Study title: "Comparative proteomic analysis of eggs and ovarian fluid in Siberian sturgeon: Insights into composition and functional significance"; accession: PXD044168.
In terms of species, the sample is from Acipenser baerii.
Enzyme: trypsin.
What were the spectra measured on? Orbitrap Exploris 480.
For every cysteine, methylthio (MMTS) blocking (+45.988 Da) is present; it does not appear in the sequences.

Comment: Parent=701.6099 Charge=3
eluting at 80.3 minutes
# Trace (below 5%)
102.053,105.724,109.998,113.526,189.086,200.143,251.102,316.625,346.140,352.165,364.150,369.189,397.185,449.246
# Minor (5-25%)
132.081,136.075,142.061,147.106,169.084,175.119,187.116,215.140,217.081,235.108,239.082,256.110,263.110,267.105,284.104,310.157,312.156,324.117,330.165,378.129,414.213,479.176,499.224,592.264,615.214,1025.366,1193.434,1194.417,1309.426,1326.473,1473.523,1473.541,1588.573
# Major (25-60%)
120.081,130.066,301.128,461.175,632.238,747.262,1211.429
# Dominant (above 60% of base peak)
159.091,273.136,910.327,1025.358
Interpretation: NWLTDFDWN(+0.98)YDGNHCR (0.99)
Modified residues: deamidation on N9
Molecular formula: C92H119N25O29S2
Theoretical neutral mass: 2101.8047 Da
Precursor error: +1.5 ppm
Matched intensity: 79%
Bonds covered: 13 of 15
Assigned peaks: Imm-F 120.081 | Imm-Y 136.075 | Imm-W 159.091 | y1+ 175.119 | int(TD-CO) 189.086 | int(LT) 215.140 | int(TD) 217.081 | a2+ 273.136 | b2-NH3+ 284.104 | b2+ 301.128 | int(LTD-H2O) 312.156 | y5++ 316.625 | y2+ 324.117 | int(LTD) 330.165 | int(TDF-H2O) 346.140 | int(TDF) 364.150 | int(DFD) 378.129 | b3-NH3+ 397.185 | b3+ 414.213 | y3+ 461.175 | int(TDFD) 479.176 | y5-NH3+ 615.214 | y5+ 632.238 | y6+ 747.262 | y7+ 910.327 | y8+ 1025.358 | y9-H2O+ 1193.434 | y9-NH3+ 1194.417 | y9+ 1211.429 | y10-NH3+ 1309.426 | y10+ 1326.473 | y11+ 1473.523 | y12+ 1588.573